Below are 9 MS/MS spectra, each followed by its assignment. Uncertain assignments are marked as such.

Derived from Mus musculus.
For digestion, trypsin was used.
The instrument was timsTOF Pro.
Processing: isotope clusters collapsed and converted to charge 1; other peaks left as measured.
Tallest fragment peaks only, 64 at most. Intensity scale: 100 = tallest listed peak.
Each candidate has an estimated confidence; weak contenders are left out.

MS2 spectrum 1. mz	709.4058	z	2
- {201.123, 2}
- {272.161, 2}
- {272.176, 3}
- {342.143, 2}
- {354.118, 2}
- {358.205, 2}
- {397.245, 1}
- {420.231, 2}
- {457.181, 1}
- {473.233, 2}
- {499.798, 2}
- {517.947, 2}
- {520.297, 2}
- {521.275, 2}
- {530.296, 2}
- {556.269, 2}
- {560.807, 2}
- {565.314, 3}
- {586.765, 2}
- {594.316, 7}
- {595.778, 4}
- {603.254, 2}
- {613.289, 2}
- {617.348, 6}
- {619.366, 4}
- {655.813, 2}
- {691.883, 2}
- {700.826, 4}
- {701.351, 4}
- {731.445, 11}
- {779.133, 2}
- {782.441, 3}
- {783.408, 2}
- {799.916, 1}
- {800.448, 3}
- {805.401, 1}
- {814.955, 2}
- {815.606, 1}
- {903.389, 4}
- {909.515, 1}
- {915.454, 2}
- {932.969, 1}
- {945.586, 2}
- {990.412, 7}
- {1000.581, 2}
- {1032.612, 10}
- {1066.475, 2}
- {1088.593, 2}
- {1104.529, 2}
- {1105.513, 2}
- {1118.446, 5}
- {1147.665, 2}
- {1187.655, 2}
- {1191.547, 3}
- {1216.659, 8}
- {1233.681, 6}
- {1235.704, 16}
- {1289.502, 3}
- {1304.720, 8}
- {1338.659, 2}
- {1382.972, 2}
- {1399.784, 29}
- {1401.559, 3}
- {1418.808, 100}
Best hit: IASNSK[+86.0368]IVVAMAK
Estimated probability: 90%
Annotated peaks: y4+ 420.231; y7+ 731.445; y8+ 945.586; y9+ 1032.612; y11+ 1233.681; y11++ 617.348; y12+ 1304.720; b3+ 272.161; b5+ 473.233; b7+ 800.448; b9++ 499.798; y2-NH3+ 201.123; y10-NH3++ 565.314; y11-NH3+ 1216.659; b7-H2O+ 782.441

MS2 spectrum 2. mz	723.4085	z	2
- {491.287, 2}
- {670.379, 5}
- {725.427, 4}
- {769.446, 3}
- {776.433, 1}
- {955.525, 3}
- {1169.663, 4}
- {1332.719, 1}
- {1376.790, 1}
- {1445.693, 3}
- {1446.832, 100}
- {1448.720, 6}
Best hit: IYK[+86.0368]WVPVTEPK
Estimated probability: 40%
Annotated peaks: y6+ 670.379; y7+ 769.446; y8+ 955.525; y9+ 1169.663; y10+ 1332.719; b3+ 491.287; b5+ 776.433

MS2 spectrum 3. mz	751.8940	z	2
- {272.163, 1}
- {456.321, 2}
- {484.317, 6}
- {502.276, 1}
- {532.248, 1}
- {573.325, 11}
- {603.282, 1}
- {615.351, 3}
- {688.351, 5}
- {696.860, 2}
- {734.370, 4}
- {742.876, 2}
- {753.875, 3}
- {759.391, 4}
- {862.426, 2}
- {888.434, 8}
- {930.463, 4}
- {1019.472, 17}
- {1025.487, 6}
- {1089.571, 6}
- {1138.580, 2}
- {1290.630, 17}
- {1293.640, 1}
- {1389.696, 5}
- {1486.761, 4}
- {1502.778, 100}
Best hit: IVGK[+86.0368]MEADPELSK
Estimated probability: 90%
Annotated peaks: y5+ 573.325; y6+ 688.351; y7+ 759.391; y8+ 888.434; y9+ 1019.472; y11+ 1290.630; y12+ 1389.696; b4+ 484.317; b5+ 615.351; b8+ 930.463; a4+ 456.321; p+ 1502.778; internal GK[+86.0368]ME 532.248

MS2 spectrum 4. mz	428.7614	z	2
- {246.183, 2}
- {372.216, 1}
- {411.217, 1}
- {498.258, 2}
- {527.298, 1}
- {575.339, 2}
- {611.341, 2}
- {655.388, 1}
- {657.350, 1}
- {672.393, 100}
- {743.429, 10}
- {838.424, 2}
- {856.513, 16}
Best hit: LAPK[+86.0368]DVK
Estimated probability: 85%
Annotated peaks: y2+ 246.183; y4+ 575.339; y5+ 672.393; y6+ 743.429; y6++ 372.216; b5+ 611.341; p+ 856.513; internal APK[+86.0368]D 498.258

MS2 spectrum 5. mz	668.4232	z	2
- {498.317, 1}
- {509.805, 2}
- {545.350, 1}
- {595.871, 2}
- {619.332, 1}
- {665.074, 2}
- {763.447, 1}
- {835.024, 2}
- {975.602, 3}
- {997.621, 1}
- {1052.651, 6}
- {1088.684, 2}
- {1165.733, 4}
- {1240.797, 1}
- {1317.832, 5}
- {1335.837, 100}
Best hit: VALGHGLK[+86.0368]LLTK
Estimated probability: 35%
Annotated peaks: y8++ 498.317; y9+ 1052.651; y10+ 1165.733; b9+ 975.602; b10+ 1088.684; p+ 1335.837

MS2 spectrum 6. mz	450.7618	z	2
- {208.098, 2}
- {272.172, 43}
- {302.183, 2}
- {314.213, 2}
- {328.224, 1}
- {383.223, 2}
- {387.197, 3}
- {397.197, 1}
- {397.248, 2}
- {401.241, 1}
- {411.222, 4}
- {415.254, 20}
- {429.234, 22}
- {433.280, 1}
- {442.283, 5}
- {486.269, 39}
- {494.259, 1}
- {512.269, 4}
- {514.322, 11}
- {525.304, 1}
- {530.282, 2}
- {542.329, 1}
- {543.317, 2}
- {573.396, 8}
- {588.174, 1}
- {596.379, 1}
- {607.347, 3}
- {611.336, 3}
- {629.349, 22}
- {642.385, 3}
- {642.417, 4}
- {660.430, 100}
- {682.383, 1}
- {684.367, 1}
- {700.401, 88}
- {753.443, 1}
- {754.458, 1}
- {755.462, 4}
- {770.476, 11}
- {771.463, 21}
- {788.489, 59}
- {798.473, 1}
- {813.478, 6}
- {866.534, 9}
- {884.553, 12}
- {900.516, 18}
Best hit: SLK[+86.0368]VDPR
Estimated probability: 90%
Annotated peaks: y2+ 272.172; y3+ 387.197; y4+ 486.269; y5+ 700.401; y6+ 813.478; b3+ 415.254; b4+ 514.322; b5+ 629.349; y5-H2O+ 682.383; b3-H2O+ 397.248; b5-H2O+ 611.336; p+ 900.516; internal LK[+86.0368] 328.224; internal K[+86.0368]VD 429.234

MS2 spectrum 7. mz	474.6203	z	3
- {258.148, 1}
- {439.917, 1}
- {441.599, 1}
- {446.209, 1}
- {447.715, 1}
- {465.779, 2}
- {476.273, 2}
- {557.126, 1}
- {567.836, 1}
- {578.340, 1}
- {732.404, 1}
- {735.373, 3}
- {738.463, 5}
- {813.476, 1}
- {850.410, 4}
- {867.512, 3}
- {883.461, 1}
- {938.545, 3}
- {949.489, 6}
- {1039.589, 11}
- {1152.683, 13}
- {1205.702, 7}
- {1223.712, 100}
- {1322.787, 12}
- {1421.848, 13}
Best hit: VVAITAEK[+86.0368]IVHR
Estimated probability: 85%
Annotated peaks: y5+ 738.463; y6+ 867.512; y7+ 938.545; y8+ 1039.589; y9+ 1152.683; y10+ 1223.712; y11+ 1322.787; y11+++ 441.599; y9-H2O++ 567.836; y10-H2O+ 1205.702; p+ 1421.848

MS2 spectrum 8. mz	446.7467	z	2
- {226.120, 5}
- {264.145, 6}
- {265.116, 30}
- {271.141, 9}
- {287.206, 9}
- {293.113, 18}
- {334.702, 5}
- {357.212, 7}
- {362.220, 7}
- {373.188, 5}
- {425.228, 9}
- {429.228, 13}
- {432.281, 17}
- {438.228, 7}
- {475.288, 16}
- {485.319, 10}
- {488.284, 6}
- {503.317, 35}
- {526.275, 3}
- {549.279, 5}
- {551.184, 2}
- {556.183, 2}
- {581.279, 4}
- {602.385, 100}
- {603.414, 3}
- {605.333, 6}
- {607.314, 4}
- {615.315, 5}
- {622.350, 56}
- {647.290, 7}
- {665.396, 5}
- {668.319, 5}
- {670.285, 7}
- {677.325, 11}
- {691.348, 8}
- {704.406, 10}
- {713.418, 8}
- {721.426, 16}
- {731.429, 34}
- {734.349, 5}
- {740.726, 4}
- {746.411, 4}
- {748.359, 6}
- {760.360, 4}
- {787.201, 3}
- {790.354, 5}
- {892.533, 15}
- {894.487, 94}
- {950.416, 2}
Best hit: GNVFK[+86.0368]NK
Estimated probability: 80%
Alternatives: GNVFKNK[+86.0368] (10%)
Annotated peaks (best match): y3+ 475.288; y4+ 622.350; y5+ 721.426; b3+ 271.141; y4-NH3+ 605.333; y5-NH3+ 704.406; b5-NH3+ 615.315; p-NH3++ 438.228

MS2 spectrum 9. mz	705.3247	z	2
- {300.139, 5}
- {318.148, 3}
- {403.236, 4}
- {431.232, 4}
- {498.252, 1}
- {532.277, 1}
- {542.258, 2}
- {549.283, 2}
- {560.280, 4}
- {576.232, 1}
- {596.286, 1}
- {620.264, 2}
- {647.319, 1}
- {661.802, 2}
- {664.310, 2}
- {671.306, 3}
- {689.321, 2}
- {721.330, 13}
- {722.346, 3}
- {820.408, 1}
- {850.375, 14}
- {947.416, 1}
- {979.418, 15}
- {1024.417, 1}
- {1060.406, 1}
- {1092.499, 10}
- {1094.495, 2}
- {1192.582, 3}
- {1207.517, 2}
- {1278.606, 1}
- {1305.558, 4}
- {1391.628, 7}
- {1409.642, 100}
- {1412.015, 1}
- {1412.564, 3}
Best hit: MSVIEEGDC[+57.0215]K[+86.0368]R
Estimated probability: 90%
Annotated peaks: y3+ 549.283; y4+ 664.310; y5+ 721.330; y6+ 850.375; y7+ 979.418; y8+ 1092.499; y9++ 596.286; y10+ 1278.606; b3+ 318.148; b4+ 431.232; b5+ 560.280; b6+ 689.321; b3-H2O+ 300.139; b5-H2O+ 542.258; b6-H2O+ 671.306; a4+ 403.236; p+ 1409.642